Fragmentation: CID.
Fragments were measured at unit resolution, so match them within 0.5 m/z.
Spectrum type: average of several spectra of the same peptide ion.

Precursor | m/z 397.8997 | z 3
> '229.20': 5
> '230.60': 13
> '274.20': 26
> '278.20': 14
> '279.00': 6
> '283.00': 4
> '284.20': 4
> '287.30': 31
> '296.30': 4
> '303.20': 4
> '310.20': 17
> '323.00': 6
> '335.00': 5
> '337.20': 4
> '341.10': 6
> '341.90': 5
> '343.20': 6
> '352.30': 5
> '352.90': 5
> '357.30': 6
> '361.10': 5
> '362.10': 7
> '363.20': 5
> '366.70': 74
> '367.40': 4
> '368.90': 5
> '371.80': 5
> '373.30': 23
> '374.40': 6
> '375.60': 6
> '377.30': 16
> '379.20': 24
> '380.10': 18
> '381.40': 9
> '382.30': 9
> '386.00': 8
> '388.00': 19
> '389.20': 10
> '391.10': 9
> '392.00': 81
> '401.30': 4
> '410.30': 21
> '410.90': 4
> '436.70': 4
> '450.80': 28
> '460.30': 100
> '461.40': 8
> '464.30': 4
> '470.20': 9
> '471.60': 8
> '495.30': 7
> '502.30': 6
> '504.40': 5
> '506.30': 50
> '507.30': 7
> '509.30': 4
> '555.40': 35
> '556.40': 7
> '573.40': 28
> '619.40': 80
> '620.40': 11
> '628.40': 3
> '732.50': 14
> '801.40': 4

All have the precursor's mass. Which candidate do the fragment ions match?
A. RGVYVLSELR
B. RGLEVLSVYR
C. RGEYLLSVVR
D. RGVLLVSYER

C fits best. Matched b and y ions stand at 3 for A, 5 for B, 14 for C and 2 for D.

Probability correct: 0.99
Explained peaks: y2 (274.20), y5-H2O 2+ (278.20), y5 2+ (287.30), b5 2+ (310.20), b3 (343.20), b6 2+ (366.70), y3 (373.30), y3 iso1 (374.40), precursor-H2O 3+ (392.00), b7 2+ (410.30), b8-H2O 2+ (450.80), y4 (460.30), y4 iso1 (461.40), b4 (506.30), b4 iso1 (507.30), y5 (573.40), b5 (619.40), b5 iso1 (620.40), b6 (732.50)